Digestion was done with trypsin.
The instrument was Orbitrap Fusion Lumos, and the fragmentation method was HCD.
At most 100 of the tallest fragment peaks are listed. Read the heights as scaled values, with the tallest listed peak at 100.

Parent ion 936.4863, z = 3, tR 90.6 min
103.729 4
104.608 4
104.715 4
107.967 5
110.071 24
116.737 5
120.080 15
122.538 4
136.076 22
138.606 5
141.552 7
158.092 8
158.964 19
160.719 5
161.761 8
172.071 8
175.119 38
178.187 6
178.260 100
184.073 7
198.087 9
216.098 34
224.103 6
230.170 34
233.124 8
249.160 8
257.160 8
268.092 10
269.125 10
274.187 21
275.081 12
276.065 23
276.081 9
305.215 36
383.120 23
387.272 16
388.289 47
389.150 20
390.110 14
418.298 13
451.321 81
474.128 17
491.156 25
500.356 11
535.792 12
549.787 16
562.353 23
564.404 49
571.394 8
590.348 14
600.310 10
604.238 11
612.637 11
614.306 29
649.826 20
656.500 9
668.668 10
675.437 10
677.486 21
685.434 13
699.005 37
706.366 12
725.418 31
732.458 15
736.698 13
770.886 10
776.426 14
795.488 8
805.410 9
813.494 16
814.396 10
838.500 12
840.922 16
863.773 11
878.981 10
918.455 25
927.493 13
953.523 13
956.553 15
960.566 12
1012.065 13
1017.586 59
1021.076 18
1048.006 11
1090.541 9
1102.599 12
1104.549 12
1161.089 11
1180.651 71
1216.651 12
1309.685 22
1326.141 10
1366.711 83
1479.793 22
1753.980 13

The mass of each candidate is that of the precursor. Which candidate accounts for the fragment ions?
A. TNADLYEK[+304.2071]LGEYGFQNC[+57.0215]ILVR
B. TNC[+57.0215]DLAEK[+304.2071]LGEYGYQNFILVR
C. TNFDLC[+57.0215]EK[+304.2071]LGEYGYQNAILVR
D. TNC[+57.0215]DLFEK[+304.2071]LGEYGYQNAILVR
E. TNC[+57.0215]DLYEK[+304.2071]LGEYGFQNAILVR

(E)

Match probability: 0.99
Fragment assignments: {"y1": 175.119, "y2": 274.187, "y3": 387.272, "y4": 500.356, "y5": 571.394, "y6": 685.434, "y7": 813.494, "y8": 960.566, "y9": 1017.586, "y10": 1180.651, "y11": 1309.685, "y12": 1366.711, "y13": 1479.793, "y14++": 956.553, "y15++": 1021.076, "y16++": 1102.599, "y18++": 1216.651, "b2": 216.098, "b4": 491.156, "b5": 604.238, "b11++": 814.396, "y1-NH3": 158.092, "y2-NH3": 257.160, "y15-H2O++": 1012.065, "b2-H2O": 198.087, "b4-NH3": 474.128, "internal-C[+57.0215]DL": 389.150, "internal-NC[+57.0215]D": 390.110, "internal-EK[+304.2071]L": 675.437, "internal-YEK[+304.2071]": 725.418, "internal-EK[+304.2071]LG": 732.458, "internal-LYEK[+304.2071]": 838.500, "Imm-F": 120.080, "Imm-Y": 136.076, "tag ion": 305.215}